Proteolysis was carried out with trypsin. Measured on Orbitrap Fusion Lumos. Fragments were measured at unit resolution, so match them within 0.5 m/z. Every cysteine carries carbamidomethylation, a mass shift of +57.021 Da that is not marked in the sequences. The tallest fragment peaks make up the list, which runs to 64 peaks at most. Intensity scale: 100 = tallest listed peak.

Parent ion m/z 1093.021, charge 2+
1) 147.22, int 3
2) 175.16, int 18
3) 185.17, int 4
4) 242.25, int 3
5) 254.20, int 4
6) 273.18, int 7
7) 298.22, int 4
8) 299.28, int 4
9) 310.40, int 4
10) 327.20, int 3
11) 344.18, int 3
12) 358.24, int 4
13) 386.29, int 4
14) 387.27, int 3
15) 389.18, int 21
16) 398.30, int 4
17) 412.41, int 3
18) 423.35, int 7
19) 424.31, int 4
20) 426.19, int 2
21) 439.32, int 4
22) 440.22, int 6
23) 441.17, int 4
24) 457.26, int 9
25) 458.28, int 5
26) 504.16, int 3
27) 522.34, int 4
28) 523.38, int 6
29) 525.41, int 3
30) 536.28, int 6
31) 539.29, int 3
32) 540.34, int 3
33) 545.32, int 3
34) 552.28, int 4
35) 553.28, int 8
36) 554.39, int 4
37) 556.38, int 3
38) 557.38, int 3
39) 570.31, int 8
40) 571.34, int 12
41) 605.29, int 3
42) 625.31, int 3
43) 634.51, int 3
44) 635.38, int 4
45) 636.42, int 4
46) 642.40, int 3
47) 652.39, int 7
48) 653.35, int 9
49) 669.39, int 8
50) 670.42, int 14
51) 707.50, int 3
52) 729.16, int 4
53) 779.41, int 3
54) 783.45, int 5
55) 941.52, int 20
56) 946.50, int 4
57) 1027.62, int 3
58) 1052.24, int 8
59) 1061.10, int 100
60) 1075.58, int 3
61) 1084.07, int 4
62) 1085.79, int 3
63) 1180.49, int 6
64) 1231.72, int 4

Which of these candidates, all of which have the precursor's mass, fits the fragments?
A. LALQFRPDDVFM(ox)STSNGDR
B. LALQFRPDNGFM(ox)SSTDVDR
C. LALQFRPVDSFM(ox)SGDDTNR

B; LALQFRPDNGFM(ox)SSTDVDR.

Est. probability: 0.99
Interpreted peaks: 175.16 = y1, 389.18 = y3, 504.16 = y4, 605.29 = y5, 779.41 = y7, 185.17 = b2, 298.22 = b3, 426.19 = b4, 941.52 = b8, 273.18 = y2-17, 556.38 = b5-17, 398.30 = a4, 545.32 = a5, 1231.72 = a11